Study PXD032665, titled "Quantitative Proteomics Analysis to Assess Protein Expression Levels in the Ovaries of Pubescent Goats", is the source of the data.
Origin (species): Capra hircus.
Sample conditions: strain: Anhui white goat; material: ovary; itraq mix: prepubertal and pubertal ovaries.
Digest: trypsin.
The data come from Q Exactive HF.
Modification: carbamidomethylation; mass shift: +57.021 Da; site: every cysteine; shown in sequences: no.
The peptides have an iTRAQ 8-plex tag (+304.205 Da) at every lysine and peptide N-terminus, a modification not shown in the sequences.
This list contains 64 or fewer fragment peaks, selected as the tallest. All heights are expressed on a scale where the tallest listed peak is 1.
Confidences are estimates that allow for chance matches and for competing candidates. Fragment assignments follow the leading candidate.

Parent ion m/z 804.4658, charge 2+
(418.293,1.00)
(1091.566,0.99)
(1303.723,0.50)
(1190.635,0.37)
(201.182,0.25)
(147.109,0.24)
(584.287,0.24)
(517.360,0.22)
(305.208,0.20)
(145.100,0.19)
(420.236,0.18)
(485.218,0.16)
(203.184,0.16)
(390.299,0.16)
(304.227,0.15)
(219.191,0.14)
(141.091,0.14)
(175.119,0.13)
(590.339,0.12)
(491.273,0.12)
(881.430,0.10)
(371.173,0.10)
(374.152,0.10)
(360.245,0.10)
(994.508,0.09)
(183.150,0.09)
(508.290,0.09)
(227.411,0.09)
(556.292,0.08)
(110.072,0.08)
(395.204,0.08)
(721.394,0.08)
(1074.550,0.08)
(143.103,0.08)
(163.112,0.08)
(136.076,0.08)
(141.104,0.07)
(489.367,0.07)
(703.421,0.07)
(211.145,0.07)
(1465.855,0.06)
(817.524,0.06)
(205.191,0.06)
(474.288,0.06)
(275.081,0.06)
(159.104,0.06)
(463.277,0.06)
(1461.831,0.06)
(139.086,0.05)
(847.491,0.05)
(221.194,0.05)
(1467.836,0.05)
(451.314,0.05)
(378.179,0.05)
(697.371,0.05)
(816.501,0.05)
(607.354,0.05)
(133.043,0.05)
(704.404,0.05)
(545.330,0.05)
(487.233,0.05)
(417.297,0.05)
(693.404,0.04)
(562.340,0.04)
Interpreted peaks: imm C(cam) 133.043 | imm Y 136.076 | y1 175.119 | internal-PL-CO 183.150 | internal-PL 211.145 | internal-CN 275.081 | internal-PLC 371.173 | internal-CNV 374.152 | y3-NH3 378.179 | a1 390.299 | y3 395.204 | b1 418.293 | internal-PLCN 485.218 | internal-LCNV 487.233 | a2 489.367 | y4 508.290 | b2 517.360 | internal-PLCNV 584.287 | y5-NH3 590.339 | y5 607.354 | internal-PLCNVL 697.371 | y6 721.394 | y7 881.430 | y8 994.508 | y9-NH3 1074.550 | y9 1091.566 | y10 1190.635
First choice: LVPLCNVLYGR, 0.99
Modifications: only the fixed ones
Formula: C66[13C]7H122N19[15N]O18S
Calculated monoisotopic mass: 1606.9172 Da
Mass error: -0.1 ppm
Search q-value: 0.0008
Neutral mass: 1606.917 Da